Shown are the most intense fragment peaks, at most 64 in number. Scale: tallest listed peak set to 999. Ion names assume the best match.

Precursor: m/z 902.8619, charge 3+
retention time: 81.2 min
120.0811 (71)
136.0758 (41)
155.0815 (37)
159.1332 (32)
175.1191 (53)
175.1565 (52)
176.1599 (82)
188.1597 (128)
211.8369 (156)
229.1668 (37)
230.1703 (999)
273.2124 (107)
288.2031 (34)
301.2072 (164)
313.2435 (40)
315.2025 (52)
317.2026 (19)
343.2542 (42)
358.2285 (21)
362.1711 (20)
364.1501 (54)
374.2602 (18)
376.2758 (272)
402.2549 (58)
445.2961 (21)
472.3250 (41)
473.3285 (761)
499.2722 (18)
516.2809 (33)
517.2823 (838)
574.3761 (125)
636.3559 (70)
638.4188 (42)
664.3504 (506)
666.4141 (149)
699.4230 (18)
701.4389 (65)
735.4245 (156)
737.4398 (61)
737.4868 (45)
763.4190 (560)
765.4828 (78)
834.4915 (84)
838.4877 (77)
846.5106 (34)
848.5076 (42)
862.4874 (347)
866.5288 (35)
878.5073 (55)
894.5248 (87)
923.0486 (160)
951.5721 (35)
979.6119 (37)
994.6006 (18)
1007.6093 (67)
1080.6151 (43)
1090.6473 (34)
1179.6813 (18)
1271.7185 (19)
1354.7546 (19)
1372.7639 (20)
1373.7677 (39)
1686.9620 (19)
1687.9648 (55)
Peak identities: F immonium at 120.0811 | Y immonium at 136.0758 | int. PG at 155.0815 | whole tag at 230.1703 | a1 at 273.2124 | b1 at 301.2072 | int. DFV at 362.1711 | int. TDF at 364.1501 | a2 at 374.2602 | y1 at 376.2758 | b2 at 402.2549 | y2 at 473.3285 | b3-H2O at 499.2722 | b3 at 517.2823 | y3 at 574.3761 | a4 at 636.3559 | b4 at 664.3504 | int. PGPGK[TMT6plex] at 666.4141 | a5 at 735.4245 | y4 at 737.4398 | b5 at 763.4190 | int. PGPGK[TMT6plex]V at 765.4828 | a6 at 834.4915 | y5 at 838.4877 | b6 at 862.4874 | b13++ at 878.5073 | y13++ at 923.0486 | y6 at 951.5721 | y7 at 1080.6151 | y8 at 1179.6813
Suggested sequence: [TMT6plex]-ATDFVVPGPGK[TMT6plex]VEITYTPK[TMT6plex] (confidence 99%)
PTMs: a TMT 6/10/11-plex tag on the N-terminus, a TMT 6/10/11-plex tag on K11 and a TMT 6/10/11-plex tag on K19; Molecular formula: C118[13C]12H207N24[15N]3O34; Theoretical neutral mass: 2705.5612 Da; Bonds covered: 14 of 18; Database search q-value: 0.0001; Protein's organism: Mus musculus; Order taken from the database: P7-K11

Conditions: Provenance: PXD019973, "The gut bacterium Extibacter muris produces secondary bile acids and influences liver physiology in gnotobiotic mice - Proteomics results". The biological source of the sample is Mus musculus. Conditions of this sample: material: liver. Proteolytic enzyme: trypsin. The instrument in this experiment was Q Exactive HF.